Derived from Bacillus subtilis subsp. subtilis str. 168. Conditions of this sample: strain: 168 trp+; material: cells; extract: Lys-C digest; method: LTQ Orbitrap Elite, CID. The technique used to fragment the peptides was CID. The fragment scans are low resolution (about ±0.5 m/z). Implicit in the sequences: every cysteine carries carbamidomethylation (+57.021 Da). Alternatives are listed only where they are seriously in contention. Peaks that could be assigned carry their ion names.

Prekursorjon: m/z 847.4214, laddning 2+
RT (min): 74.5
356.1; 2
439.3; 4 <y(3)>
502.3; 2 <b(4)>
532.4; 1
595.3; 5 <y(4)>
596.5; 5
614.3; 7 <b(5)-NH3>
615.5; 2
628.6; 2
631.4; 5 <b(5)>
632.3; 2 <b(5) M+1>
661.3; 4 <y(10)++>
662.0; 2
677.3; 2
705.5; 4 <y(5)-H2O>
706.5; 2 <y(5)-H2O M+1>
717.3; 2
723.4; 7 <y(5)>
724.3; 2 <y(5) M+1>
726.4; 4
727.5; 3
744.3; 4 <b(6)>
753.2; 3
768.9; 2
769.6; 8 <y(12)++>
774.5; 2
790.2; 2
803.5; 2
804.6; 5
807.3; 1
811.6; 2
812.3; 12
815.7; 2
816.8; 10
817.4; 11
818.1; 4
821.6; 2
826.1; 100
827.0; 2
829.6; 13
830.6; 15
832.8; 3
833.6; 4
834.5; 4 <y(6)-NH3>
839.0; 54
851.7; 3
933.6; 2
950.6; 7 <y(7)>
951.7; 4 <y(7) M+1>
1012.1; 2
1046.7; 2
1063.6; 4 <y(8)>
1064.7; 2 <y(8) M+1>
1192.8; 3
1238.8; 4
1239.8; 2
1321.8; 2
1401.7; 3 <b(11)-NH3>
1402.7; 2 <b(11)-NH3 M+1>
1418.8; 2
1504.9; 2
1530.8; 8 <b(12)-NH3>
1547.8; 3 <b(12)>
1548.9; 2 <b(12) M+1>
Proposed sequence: (carb)-LSEEELVQQRYEK (0.85)
Chemical formula: C72H116N20O27; Bond coverage: 9 of 12; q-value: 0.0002; Organism: Bacillus subtilis; Observed mass: 1692.828 Da